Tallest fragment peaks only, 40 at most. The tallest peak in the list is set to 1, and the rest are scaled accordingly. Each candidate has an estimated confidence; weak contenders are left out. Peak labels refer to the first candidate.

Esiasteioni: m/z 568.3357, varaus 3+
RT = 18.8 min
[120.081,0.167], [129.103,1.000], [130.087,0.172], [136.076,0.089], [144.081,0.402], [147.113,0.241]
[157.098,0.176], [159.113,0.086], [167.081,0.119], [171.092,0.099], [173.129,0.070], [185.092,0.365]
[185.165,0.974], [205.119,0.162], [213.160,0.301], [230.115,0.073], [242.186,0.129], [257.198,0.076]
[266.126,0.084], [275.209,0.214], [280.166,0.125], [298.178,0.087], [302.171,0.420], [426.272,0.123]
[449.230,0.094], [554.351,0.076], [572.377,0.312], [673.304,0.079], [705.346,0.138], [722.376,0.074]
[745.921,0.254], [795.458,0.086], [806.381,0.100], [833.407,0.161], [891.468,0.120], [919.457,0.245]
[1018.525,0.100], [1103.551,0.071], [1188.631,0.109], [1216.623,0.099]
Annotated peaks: 147.113 (y1), 275.209 (y2), 572.377 (y5), 745.921 (y13++), 795.458 (y14++), 213.160 (b2), 1018.525 (b9), 129.103 (y1-H2O), 130.087 (y1-NH3), 257.198 (y2-H2O), 185.165 (a2), 280.166 (internal IPS-H2O), 298.178 (internal IPS), 426.272 (internal PSLK), 120.081 (imm(F))
Proposed peptides:
1) IVTQADRSFIPSLKK, 0.90
Modifications: none
Formula: C77H131N21O22
Precursor mass error: +4.4 ppm
Intensity explained: 54%
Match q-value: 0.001
From protein: Histidinol dehydrogenase (hisD, A0A0K2G8J1)
Location: 3-17
Protein's organism: Nitrospira moscoviensis
Measured neutral mass: 1701.985 Da

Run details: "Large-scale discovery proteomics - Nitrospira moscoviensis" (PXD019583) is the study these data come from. The origin of the sample is Nitrospira moscoviensis. Recorded for this sample: strain: M-1; genome: NZ_CP011801.1; material: cells; medium: NOB mineral salts medium with nitrite; setting: membrane bioreactor, steady state; extract: membrane protein fraction (DDM solubilised). Cleaved with trypsin. Data were collected on Q Exactive.